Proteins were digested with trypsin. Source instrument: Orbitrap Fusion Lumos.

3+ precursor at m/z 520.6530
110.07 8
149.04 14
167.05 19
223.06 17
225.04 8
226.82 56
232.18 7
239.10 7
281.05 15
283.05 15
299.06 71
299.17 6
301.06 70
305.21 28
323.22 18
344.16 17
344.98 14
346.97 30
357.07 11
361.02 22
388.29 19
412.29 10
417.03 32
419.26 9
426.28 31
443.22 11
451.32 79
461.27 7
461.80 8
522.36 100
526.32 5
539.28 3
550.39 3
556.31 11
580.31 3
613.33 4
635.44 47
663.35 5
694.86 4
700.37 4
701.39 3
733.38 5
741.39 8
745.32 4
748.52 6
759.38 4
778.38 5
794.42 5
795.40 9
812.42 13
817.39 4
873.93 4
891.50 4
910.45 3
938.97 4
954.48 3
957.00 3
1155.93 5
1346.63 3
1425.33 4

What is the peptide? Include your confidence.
{"TNQVLGQALLAK[TMTpro]": "almost certain, 99%"}

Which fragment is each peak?
451.32 → y(1)
522.36 → y(2)
635.44 → y(3)
748.52 → y(4)
344.16 → b(3)
443.22 → b(4)
556.31 → b(5)
613.33 → b(6)
741.39 → b(7)
812.42 → b(8)
539.28 → b(5)-NH3
794.42 → b(8)-H2O
795.40 → b(8)-NH3
299.17 → internal LGQ
305.21 → tag ion

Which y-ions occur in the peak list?
y1, y2, y3 and y4.

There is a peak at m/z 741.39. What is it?
m/z: 741.39 | Ion: b(7) | Description: the first 7 residues (TNQVLGQ), charge 1+

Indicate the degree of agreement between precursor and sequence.
The error is +0.3 ppm relative to the theoretical m/z of 520.6529.

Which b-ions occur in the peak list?
b3, b4, b5, b6, b7 and b8.